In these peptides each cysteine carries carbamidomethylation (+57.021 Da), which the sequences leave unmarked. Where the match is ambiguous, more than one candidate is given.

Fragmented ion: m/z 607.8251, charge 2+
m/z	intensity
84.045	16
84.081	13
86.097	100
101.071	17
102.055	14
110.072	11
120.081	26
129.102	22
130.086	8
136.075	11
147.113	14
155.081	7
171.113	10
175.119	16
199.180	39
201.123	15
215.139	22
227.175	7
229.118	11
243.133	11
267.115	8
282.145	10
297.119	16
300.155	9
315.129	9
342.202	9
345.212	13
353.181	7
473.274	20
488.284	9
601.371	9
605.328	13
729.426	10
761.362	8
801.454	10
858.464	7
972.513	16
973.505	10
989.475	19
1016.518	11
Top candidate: LENEQIEALR
Assignment confidence: very high
Other contenders: none
Chemical formula: C51H87N15O19
Bonds covered: 6 of 9
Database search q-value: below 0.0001
Neutral mass: 1213.636 Da
Order taken from the database: L1-E2, E7-L9
Peak assignments: 84.045 (immonium E-18), 86.097 (immonium L/I), 101.071 (immonium Q), 102.055 (immonium E), 175.119 (y1), 215.139 (a2), 243.133 (b2), 488.284 (y4), 601.371 (y5), 729.426 (y6), 858.464 (y7), 972.513 (y8)

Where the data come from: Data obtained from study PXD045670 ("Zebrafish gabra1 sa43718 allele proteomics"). organism=Danio rerio. Sample conditions: material: whole brain homogenate. The sample was digested using trypsin. Instrument for these spectra: Q Exactive.